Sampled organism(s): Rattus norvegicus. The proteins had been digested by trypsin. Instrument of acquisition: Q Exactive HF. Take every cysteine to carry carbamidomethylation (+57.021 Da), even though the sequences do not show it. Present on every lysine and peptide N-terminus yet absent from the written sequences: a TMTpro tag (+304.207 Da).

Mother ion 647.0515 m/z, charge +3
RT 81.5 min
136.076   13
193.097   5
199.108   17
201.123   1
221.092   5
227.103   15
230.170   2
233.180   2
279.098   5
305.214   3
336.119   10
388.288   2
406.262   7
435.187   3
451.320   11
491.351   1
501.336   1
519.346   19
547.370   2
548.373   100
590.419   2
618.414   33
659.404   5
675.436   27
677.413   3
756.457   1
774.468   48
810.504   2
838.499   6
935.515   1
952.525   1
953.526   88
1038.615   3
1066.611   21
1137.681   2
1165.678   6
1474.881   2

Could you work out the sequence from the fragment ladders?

Precursor at m/z 647.0515 and 3+, hence neutral mass 1938.133 Da.

The y ions, taken from the C-terminus, build up from water plus a proton (19.018):
y1 451.320: +432.302 = K(+304.21)
y2 548.373: +97.053 = P
y3 677.413: +129.040 = E
y4 774.468: +97.055 = P
MH+ - last y ion: 1164.67 = an unread stretch

From a start of one proton (1.007), the b ions read from the N-terminal end:
b1 406.262: +405.255 = T with the terminal +304.21
b2 519.346: +113.084 = L/I
b3 618.414: +99.068 = V
b4 675.436: +57.022 = G
b5 838.499: +163.063 = Y
b6 953.526: +115.027 = D
b7 1066.611: +113.085 = L/I
b8 1165.678: +99.067 = V

The peptide in the match is TLVGYDLVPEPK, at 1938.132 Da by calculation. Note that the steps do not separate L from I.

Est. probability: 99%
Peaks accounted for:
548.373	y2
953.526	b6
774.468	y4
618.414	b3
675.436	b4
1066.611	b7
519.346	b2
199.108	int(PE-CO)
227.103	int(PE)
136.076	immonium Y
451.320	y1
336.119	int(GYD)
406.262	b1
838.499	b5
1165.678	b8
659.404	y3-H2O
193.097	int(GY-CO)
279.098	int(YD)
221.092	int(GY)
677.413	y3
1038.615	a7
305.214	tag ion
435.187	int(VGYD)
590.419	a3
810.504	a5
1137.681	a8
501.336	b2-H2O
491.351	a2
935.515	b6-H2O
756.457	y4-H2O